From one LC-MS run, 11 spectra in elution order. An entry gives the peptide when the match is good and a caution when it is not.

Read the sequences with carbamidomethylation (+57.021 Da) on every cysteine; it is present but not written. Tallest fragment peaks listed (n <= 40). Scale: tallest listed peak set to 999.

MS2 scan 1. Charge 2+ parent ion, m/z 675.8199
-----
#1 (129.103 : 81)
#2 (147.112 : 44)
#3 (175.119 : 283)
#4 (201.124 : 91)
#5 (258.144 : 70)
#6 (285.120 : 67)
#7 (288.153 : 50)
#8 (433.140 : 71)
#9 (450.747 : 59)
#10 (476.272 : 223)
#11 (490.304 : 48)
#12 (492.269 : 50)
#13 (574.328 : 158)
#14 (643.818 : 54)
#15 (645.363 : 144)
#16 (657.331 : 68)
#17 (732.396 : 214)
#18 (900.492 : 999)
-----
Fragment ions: -
Proposed sequence: unassigned

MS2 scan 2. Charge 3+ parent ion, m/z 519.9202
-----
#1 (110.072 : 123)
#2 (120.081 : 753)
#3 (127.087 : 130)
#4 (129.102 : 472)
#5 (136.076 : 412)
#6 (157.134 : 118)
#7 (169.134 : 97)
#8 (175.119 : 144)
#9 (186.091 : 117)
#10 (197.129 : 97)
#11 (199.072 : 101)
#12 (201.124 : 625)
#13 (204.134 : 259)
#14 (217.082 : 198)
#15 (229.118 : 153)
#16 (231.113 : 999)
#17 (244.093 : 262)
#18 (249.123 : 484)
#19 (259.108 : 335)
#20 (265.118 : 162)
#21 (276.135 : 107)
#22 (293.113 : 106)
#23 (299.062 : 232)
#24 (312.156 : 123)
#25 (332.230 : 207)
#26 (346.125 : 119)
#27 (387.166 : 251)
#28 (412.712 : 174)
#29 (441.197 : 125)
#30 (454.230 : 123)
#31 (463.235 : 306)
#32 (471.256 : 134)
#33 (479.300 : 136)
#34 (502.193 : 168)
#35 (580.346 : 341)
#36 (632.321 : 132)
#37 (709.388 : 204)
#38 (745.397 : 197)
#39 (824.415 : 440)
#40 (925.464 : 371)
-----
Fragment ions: -
Proposed sequence: no reliable match

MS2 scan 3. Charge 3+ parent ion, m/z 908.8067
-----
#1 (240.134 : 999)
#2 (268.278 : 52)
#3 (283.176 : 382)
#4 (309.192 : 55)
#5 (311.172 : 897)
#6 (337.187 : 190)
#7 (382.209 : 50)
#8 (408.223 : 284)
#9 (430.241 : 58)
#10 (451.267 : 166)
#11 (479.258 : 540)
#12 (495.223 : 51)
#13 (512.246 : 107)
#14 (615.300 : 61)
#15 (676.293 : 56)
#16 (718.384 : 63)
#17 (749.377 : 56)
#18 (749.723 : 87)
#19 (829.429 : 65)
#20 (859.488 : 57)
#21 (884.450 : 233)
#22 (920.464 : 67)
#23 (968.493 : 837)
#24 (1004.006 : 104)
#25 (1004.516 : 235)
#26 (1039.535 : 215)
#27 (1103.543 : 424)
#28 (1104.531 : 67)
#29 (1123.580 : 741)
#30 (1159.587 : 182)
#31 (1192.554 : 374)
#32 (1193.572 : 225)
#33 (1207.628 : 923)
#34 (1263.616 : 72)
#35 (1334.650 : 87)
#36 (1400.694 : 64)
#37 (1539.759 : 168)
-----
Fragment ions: -
Proposed sequence: no reliable match

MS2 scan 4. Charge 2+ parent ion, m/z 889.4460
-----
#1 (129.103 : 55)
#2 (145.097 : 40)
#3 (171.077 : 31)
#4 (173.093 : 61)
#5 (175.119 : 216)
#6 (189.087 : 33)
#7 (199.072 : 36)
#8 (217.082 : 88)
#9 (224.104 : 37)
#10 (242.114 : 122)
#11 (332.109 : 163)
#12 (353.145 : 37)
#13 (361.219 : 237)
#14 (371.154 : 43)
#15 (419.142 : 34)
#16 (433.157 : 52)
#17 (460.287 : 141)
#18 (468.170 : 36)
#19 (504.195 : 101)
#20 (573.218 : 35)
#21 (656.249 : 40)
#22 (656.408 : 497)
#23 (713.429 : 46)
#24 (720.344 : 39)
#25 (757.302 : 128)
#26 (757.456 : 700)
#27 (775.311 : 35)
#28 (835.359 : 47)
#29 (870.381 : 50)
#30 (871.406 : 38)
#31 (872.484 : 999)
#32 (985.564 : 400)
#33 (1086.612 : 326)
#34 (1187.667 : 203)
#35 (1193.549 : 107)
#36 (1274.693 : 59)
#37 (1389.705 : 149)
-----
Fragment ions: -
Proposed sequence: not identified

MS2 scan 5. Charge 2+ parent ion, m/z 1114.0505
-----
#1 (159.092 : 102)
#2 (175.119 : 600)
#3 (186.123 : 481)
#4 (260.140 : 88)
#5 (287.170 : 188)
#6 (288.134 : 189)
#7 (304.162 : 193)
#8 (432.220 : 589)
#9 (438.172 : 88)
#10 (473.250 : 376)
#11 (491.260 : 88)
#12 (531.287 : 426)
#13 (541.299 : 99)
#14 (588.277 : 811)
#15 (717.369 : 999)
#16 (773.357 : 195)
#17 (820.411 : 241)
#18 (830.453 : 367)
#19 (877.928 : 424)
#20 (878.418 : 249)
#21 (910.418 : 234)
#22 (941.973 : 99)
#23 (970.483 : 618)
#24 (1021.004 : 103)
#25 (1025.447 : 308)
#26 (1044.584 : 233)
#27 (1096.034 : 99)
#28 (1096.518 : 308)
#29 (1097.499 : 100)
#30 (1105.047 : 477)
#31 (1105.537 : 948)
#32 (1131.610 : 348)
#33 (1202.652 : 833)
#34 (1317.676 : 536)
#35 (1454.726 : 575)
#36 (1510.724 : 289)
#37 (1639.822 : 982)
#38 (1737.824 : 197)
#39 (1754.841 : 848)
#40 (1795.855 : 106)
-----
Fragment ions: -
Proposed sequence: not identified

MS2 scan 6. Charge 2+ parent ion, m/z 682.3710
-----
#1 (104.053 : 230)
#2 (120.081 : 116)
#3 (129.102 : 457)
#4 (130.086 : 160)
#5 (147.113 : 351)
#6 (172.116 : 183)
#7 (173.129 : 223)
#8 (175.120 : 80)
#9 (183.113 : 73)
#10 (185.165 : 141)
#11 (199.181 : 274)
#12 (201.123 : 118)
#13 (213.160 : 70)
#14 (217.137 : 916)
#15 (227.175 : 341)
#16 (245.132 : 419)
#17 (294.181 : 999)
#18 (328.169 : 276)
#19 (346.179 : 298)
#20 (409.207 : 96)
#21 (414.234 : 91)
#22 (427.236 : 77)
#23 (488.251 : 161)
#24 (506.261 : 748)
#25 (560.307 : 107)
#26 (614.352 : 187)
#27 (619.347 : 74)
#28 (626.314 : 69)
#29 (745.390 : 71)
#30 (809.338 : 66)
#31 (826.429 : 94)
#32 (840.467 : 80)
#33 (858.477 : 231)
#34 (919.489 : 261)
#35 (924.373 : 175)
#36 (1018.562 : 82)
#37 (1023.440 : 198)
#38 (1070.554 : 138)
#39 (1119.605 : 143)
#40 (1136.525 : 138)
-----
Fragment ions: -
Proposed sequence: no confident match

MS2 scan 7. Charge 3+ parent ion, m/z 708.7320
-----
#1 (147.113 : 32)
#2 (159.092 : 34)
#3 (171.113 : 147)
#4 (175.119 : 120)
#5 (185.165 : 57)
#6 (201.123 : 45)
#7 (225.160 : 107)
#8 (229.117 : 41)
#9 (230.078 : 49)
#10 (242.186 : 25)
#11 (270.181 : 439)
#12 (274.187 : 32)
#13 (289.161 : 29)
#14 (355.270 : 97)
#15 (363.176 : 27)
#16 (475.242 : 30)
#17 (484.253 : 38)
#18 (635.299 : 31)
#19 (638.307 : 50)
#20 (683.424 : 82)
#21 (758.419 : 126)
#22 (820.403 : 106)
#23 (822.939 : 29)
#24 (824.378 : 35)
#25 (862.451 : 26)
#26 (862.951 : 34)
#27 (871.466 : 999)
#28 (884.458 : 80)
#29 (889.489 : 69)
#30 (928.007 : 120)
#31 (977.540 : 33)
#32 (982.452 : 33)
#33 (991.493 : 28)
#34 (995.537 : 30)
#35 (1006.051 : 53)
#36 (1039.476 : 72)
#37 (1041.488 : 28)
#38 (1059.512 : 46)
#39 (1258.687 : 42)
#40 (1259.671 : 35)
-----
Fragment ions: -
Proposed sequence: no reliable match

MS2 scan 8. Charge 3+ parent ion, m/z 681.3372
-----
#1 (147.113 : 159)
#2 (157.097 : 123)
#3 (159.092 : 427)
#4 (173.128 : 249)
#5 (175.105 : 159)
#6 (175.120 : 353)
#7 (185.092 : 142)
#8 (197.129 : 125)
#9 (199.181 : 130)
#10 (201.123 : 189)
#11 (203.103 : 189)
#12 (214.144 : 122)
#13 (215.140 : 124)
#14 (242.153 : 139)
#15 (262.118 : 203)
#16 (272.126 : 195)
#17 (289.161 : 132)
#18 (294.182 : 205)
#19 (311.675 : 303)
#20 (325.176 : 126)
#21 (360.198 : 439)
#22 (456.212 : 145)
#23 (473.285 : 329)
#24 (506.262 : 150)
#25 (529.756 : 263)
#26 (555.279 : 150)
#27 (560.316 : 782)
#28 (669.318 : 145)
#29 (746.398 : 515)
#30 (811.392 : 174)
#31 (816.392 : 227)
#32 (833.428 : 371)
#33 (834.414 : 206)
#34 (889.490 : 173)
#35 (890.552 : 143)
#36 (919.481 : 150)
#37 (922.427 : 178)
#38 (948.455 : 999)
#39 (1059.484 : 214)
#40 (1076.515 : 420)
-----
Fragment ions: -
Proposed sequence: not identified

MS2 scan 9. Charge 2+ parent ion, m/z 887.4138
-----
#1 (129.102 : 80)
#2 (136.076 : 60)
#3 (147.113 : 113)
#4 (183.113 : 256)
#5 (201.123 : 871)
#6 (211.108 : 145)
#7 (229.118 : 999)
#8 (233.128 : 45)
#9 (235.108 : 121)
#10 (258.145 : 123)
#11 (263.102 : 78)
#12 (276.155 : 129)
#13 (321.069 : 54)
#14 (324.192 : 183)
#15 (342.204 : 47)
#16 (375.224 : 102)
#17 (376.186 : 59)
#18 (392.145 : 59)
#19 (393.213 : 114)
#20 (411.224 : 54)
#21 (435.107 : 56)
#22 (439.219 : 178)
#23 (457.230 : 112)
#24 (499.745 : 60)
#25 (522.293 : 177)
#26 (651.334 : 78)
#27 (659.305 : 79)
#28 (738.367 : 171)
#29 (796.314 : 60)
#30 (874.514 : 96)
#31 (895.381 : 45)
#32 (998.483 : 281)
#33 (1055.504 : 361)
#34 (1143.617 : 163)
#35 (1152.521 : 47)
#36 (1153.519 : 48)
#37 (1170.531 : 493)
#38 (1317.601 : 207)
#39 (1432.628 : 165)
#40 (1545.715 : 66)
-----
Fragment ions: -
Proposed sequence: no reliable match

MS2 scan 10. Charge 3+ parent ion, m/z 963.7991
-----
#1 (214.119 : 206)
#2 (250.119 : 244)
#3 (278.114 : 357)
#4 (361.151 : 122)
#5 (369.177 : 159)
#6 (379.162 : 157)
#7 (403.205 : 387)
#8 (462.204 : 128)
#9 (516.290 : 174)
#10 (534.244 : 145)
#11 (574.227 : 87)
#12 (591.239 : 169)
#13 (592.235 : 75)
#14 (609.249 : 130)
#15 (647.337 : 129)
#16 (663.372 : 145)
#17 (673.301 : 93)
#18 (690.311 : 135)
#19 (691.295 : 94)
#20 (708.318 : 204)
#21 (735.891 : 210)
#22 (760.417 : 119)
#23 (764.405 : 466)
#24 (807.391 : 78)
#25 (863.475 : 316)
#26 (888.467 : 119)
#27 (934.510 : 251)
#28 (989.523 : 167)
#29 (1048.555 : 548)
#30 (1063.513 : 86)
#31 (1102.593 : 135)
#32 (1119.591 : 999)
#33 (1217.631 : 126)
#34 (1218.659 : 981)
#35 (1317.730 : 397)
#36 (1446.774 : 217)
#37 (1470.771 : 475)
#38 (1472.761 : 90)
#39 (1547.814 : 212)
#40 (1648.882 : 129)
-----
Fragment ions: -
Proposed sequence: unassigned

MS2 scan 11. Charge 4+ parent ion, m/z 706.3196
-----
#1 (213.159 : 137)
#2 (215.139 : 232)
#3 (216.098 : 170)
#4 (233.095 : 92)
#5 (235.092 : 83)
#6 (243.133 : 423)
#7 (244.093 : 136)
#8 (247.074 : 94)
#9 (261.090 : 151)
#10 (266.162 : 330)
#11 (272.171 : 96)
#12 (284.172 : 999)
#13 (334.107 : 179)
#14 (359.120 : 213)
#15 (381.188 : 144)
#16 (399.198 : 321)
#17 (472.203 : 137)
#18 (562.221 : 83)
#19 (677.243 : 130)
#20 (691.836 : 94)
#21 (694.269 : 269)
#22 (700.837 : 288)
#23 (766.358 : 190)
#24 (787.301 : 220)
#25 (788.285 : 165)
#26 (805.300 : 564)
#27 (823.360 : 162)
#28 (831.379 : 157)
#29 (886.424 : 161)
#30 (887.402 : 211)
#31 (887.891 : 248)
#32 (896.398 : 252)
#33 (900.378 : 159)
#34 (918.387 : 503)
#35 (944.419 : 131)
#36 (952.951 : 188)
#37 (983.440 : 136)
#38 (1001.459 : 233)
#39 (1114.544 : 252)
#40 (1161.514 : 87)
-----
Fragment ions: -
Proposed sequence: not identified

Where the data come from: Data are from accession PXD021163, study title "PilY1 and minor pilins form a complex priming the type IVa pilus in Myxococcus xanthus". The sample material stems from Myxococcus xanthus DK 1622. Cells lysed in 2% SLS at 95 °C, reduced (TCEP), alkylated (iodoacetamide), acetone precipitated, trypsin digested, C18 desalted; nanoLC C18 120 min gradient on Q Exactive Plus, data-dependent MS/MS, label-free quantification (iBAQ). Experimental condition: strain: DK1622 derivative. Proteolysis was carried out with trypsin.